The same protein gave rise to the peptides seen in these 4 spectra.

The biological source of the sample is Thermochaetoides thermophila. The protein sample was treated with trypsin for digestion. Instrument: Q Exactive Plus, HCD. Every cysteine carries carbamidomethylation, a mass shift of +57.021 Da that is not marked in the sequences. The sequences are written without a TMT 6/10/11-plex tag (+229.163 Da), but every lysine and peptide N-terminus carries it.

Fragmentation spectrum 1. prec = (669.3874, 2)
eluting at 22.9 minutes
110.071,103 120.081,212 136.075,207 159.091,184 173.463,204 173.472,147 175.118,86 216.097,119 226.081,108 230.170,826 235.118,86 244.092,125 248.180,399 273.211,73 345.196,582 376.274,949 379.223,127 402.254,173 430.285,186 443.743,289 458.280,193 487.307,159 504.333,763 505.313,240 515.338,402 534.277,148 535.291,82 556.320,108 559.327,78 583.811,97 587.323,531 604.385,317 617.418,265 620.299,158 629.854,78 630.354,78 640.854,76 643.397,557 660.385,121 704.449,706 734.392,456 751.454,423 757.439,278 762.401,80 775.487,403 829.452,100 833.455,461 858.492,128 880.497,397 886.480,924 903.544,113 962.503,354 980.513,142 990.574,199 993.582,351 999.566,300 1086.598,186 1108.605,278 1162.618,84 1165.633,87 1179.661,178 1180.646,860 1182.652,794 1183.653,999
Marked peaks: y1 = 376.274; y2 = 505.313; y3 = 604.385; y4 = 751.454; y5 = 880.497; y6 = 993.582; b1 = 345.196; b2 = 458.280; b3 = 587.323; b4 = 734.392; b5 = 833.455; b6 = 962.503; y2-H2O = 487.307; a2 = 430.285; a3 = 559.327; p-H2O 2+ = 660.385; immonium F = 120.081; cleaved tag = 230.170
Assignment: DIEFVEK
Estimated probability: 0.99

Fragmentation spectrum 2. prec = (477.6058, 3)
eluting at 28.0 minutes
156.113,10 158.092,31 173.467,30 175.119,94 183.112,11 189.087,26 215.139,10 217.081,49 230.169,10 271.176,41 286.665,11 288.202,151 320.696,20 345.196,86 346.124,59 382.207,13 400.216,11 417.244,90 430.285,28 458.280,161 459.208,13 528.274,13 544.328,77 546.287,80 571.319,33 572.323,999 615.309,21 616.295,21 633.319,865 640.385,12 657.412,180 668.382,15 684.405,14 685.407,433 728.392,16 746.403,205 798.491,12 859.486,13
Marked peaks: y1 = 175.119; y2 = 288.202; y3 = 417.244; y4 = 546.287; y5 = 633.319; y6 = 746.403; y7 = 859.486; b1 = 345.196; b2 = 458.280; b3 = 572.323; b4 = 685.407; b5 = 798.491; y1-NH3 = 158.092; y2-NH3 = 271.176; y3-NH3 = 400.216; y4-H2O = 528.274; y5-H2O = 615.309; y5-NH3 = 616.295; y6-H2O = 728.392; b4-NH3 = 668.382; a2 = 430.285; a3 = 544.328; a4 = 657.412; SE-CO internal = 189.087; SE internal = 217.081; SEE internal = 346.124; ISEE internal = 459.208; cleaved tag = 230.169
Assignment: DLNIISEELR
Estimated probability: 0.99

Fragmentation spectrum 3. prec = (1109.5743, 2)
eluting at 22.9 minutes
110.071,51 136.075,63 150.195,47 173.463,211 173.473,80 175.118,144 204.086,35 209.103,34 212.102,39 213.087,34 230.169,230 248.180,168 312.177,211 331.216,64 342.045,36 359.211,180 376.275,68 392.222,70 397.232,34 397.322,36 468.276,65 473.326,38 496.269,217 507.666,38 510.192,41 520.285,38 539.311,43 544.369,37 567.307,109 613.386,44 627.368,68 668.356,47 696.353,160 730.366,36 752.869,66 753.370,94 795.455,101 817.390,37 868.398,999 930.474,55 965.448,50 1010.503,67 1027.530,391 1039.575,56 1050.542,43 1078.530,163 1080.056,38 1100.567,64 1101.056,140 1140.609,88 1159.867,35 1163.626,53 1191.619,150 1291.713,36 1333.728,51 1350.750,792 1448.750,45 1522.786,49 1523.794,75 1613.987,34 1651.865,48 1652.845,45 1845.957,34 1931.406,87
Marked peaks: y1 = 175.118; y2 = 312.177; y6 = 730.366; y7 = 817.390; y8 = 930.474; y9 = 1027.530; y10 = 1140.609; y12 = 1350.750; y14 = 1522.786; b1 = 359.211; b2 = 496.269; b3 = 567.307; b4 = 696.353; b5 = 753.370; b6 = 868.398; b7 = 965.448; b8 = 1078.530; b9 = 1191.619; y9-NH3 = 1010.503; y12-NH3 = 1333.728; y13-NH3 = 1448.750; a1 = 331.216; a2 = 468.276; a3 = 539.311; a4 = 668.356; a8 = 1050.542; a9 = 1163.626; p-H2O 2+ = 1100.567; p-NH3 2+ = 1101.056; HA internal = 209.103; DP internal = 213.087; immonium H = 110.071; cleaved tag = 230.169; y14 isotope = 1523.794
Assignment: EHAEGDPIIPISAAFEHR
Estimated probability: 0.99

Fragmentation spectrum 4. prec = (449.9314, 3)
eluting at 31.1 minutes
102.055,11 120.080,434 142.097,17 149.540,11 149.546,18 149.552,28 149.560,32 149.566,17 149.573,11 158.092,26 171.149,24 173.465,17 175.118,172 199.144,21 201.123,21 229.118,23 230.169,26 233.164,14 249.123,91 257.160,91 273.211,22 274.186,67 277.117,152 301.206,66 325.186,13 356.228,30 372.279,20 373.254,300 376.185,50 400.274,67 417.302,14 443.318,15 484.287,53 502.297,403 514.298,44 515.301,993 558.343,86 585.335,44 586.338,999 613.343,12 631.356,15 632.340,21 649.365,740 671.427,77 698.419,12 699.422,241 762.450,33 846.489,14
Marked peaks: y1 = 175.118; y2 = 274.186; y3 = 373.254; y4 = 502.297; y5 = 649.365; y5 2+ = 325.186; y6 = 762.450; b1 = 301.206; b2 = 400.274; b3 = 515.301; b4 = 586.338; b5 = 699.422; b6 = 846.489; y1-NH3 = 158.092; y2-NH3 = 257.160; y3-NH3 = 356.228; y4-H2O = 484.287; y5-H2O = 631.356; y5-NH3 = 632.340; a1 = 273.211; a2 = 372.279; a4 = 558.343; a5 = 671.427; VV-CO internal = 171.149; VV internal = 199.144; EV-CO internal = 201.123; EV internal = 229.118; FE-CO internal = 249.123; FE internal = 277.117; FEV internal = 376.185; immonium E = 102.055; immonium F = 120.080; cleaved tag = 230.169
Assignment: AVDAIFEVVR
Estimated probability: 0.99

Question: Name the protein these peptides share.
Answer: Obg-like ATPase 1 (CTHT_0053310, G0SDX2, Chaetomium thermophilum).

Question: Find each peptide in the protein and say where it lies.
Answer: AVDAIFEVVR (253-262), DLNIISEELR (281-290), DIEFVEK (293-299), EHAEGDPIIPISAAFEHR (392-409).

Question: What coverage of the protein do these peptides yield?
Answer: Sequence coverage is 8% (45 of 594 residues).